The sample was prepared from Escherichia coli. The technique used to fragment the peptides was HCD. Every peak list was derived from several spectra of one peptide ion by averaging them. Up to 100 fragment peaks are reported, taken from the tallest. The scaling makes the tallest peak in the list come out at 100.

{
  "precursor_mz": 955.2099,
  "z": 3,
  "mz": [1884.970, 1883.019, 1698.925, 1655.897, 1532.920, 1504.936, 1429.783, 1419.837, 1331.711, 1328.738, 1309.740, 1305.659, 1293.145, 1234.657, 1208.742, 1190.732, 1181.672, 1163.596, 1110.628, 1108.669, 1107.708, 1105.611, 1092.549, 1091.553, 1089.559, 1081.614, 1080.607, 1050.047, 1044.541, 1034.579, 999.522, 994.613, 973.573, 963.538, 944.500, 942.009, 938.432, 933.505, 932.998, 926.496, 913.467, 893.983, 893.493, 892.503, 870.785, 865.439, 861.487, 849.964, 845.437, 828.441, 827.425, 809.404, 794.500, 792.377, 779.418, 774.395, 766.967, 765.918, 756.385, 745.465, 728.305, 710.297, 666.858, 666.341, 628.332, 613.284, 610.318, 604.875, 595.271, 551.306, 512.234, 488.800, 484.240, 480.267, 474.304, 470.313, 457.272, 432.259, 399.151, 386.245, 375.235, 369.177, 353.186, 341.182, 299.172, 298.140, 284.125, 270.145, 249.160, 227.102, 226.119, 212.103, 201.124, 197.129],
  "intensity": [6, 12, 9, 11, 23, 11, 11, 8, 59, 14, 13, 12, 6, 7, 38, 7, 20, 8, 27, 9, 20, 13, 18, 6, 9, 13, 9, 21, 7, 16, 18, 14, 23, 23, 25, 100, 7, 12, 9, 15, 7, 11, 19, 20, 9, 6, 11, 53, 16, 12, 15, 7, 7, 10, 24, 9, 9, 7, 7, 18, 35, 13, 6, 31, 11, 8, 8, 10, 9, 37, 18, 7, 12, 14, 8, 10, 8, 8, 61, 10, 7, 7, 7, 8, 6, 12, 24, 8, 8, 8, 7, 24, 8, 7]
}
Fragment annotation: 480.267 is y4, 551.306 is y5, 666.341 is y6, 779.418 is y7, 892.503 is y8, 963.538 is y9, 1034.579 is y10, 1105.611 is y11, 1234.657 is y12, 1331.711 is y13, 1655.897 is y16, 828.441 is y16 2+, 470.313 is b4, 794.500 is b7, 994.613 is b9, 1107.708 is b10, 1208.742 is b11, 604.875 is b11 2+, 1419.837 is b13, 1532.920 is b14, 766.967 is b14 2+, 1309.740 is b25 2+, 432.259 is b8-H2O 2+, 488.800 is b9-H2O 2+, 1190.732 is b11-H2O, 1504.936 is a14, 284.125 is DAP internal, 298.140 is PEA internal, 369.177 is PEAA internal, 893.493 is y8 iso1
Call: SRLLPQVSLITPNLPEAAALLDAPHAR
Posterior probability: 99%
Chemical formula: C128H215N37O37 | Monoisotopic mass: 2862.6080 Da | Matched intensity: 36% | Backbone bonds with an ion: 17 of 26 | Protein: Hydroxymethylpyrimidine/phosphomethylpyrimidine kinase (thiD, P76422) | Position in protein: 127-153 | Taxon: Escherichia coli | Order not fixed by the main ion series: S1-L4, P5-V7, S8-L9, P12-N13, P24-H25, A26-R27